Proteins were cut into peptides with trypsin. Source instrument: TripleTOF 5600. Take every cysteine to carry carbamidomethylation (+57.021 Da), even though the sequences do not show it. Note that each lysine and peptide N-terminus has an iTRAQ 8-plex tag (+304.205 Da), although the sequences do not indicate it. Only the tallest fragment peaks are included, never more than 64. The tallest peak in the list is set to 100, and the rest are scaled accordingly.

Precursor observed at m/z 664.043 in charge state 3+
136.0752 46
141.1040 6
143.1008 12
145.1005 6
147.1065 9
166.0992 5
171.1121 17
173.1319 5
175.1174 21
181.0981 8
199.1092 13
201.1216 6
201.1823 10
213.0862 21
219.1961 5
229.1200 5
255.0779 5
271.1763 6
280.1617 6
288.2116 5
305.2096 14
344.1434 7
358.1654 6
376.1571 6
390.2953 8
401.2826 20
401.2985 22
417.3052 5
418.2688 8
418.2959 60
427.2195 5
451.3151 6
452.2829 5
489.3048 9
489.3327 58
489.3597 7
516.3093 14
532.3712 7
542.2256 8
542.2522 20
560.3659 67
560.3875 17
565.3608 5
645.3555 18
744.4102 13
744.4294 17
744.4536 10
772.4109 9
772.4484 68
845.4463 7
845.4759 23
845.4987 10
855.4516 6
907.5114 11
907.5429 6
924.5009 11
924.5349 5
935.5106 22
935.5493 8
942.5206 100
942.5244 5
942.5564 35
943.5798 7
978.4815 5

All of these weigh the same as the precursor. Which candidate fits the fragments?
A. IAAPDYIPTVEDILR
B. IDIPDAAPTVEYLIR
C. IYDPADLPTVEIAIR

A, IAAPDYIPTVEDILR. A count of matched b and y ions gives 12 for A, 3 for B and 2 for C.

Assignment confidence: confident
Peak annotations: 136.0752 imm. Y | 171.1121 int(PT-CO) | 175.1174 y1 | 181.0981 int(PT-H2O) | 199.1092 int(PT) | 201.1216 int(TV) | 213.0862 int(PD) | 229.1200 int(VE) | 271.1763 y2-NH3 | 305.2096 whole tag | 344.1434 int(VED) | 390.2953 a1 | 401.2826 y3 | 418.2959 b1 | 427.2195 int(PTVE) | 489.3327 b2 | 516.3093 y4 | 532.3712 a3 | 560.3659 b3 | 645.3555 y5 | 744.4294 y6 | 744.4536 a5 | 772.4484 b5 | 845.4759 y7 | 907.5114 a6 | 924.5009 y8-H2O | 935.5106 b6 | 942.5244 y8